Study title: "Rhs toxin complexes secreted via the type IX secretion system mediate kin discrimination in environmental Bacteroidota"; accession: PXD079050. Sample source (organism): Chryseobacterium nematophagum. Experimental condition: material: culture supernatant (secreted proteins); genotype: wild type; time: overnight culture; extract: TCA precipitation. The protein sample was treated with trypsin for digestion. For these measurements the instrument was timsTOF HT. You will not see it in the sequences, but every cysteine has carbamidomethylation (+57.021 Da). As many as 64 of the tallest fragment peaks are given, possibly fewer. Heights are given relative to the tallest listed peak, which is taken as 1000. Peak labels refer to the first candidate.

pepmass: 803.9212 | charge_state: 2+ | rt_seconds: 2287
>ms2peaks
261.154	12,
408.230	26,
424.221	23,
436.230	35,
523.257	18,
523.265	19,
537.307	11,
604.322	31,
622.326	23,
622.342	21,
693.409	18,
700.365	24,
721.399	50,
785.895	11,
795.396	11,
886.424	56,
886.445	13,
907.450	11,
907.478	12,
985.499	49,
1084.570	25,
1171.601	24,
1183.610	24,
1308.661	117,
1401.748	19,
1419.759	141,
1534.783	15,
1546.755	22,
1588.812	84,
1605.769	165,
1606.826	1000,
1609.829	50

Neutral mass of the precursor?
1605.828 Da, where the mass equals 2 times (m/z − 1.00728).

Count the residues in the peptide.
The peptide has 15 residues.

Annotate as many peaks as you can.
261.154 is y3 | 424.221 is y4 | 537.307 is y5 | 700.365 is y6 | 886.424 is y8 | 985.499 is y9 | 1084.570 is y10 | 1171.601 is y11 | 1308.661 is y12 | 436.230 is b4 | 523.265 is b5 | 622.326 is b6 | 721.399 is b7 | 907.450 is b9 | 1183.610 is b11 | 604.322 is b6-H2O | 693.409 is a7 | 795.396 is precursor-NH3^2 | 1606.826 is precursor

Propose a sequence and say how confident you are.
  ANLHSVVGEYLYGGK [0.99]

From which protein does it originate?
RHS repeat protein (D1632_08815, A0A3M7LCD3), residues 805 to 819.

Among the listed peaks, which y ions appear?
y3, y4, y5, y6, y8, y9, y10, y11 and y12.